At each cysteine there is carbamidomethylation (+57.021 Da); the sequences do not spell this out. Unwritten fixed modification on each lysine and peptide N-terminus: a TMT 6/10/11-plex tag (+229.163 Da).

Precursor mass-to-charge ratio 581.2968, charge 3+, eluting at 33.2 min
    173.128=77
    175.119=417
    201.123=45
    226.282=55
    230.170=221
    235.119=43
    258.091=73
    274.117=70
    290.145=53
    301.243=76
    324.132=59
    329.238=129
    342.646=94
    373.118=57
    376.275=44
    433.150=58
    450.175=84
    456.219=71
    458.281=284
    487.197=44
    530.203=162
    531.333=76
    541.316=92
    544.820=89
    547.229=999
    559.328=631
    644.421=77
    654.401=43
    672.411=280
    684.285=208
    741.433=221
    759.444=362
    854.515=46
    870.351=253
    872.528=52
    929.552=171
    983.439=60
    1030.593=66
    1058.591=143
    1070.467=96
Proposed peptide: VETISLGEHPCDR
Estimated confidence: high
Mods: only the fixed ones; Calculated monoisotopic mass: 1740.8668 Da; Precursor error: +1.0 ppm; Matched intensity: 95%; Protein: Protein ECT2 (ECT2, Q9H8V3); Location: 676-688; Protein's organism: Homo sapiens; Precursor neutral mass: 1740.869 Da; Order taken from the database: none
Identified fragments:
- 547.229: y4
- 559.328: b3
- 175.119: y1
- 759.444: b5
- 458.281: b2
- 672.411: b4
- 870.351: y7
- 230.170: intact tag
- 741.433: b5-H2O
- 684.285: y5
- 929.552: b7
- 530.203: y4-NH3
- 1058.591: b8
- 329.238: b1
- 1070.467: y9
- 342.646: y5++
- 541.316: b3-H2O
- 450.175: y3
- 644.421: a4
- 173.128: internal IS-CO
- 531.333: a3
- 301.243: a1
- 258.091: internal PC
- 274.117: y4++
- 1030.593: a8
- 983.439: y8
- 324.132: internal GEH
- 433.150: y3-NH3
- 373.118: internal PCD
- 290.145: y2
- 872.528: b6
- 854.515: b6-H2O
- 201.123: internal IS
- 235.119: internal HP
- 654.401: b4-H2O

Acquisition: Taxonomy: Homo sapiens. Proteins were subjected to digestion with trypsin. The spectra come from Orbitrap Fusion, and fragmentation was by HCD.